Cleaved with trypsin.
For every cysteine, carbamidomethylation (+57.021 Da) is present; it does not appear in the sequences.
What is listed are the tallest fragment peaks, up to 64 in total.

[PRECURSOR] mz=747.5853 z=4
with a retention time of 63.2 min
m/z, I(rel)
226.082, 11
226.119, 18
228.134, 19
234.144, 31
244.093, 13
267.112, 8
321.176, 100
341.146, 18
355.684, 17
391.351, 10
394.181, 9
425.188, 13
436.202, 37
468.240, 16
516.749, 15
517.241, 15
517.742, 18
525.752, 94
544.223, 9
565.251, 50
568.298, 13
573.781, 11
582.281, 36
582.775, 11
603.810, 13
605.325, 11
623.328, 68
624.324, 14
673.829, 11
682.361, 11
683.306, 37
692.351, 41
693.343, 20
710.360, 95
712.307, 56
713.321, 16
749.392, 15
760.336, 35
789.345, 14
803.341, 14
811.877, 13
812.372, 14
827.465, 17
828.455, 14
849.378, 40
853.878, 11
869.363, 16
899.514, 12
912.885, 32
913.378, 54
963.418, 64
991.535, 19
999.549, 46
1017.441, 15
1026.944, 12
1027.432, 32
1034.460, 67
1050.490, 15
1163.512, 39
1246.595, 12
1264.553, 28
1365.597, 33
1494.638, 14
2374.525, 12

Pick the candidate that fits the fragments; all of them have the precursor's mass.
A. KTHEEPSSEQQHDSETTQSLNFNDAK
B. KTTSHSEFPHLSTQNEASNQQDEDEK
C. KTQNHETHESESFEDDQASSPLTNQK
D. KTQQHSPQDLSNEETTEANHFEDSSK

KTQQHSPQDLSNEETTEANHFEDSSK, listed as D. Compare the matched b and y ions: 1 for A, 0 for B, 0 for C and 24 for D.

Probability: 99%
Peak assignments:
321.176: y3
710.360: b6
525.752: b9(2+)
623.328: b5
1034.460: y9
963.418: y8
712.307: y6
565.251: y5
692.351: b6-H2O
849.378: y7
1163.512: y10
436.202: y4
683.306: y12(2+)
1365.597: y12
912.885: y16(2+)
234.144: y2
1264.553: y11
693.343: b6-NH3
226.119: internal PQ
341.146: internal PQD
517.742: b9-NH3(2+) isotope
355.684: b6(2+)
468.240: b8(2+)
869.363: y15(2+)
1050.490: b9
517.241: b9-NH3(2+)
1017.441: y9-NH3
516.749: b9-H2O(2+)
1494.638: y13
803.341: y14-H2O(2+)
812.372: b14(2+) isotope
244.093: internal QD
811.877: b14(2+)
425.188: y7(2+)
1026.944: y18(2+)
853.878: b15-NH3(2+)
682.361: a6
673.829: b12-H2O(2+)
605.325: b5-H2O
573.781: b10-NH3(2+)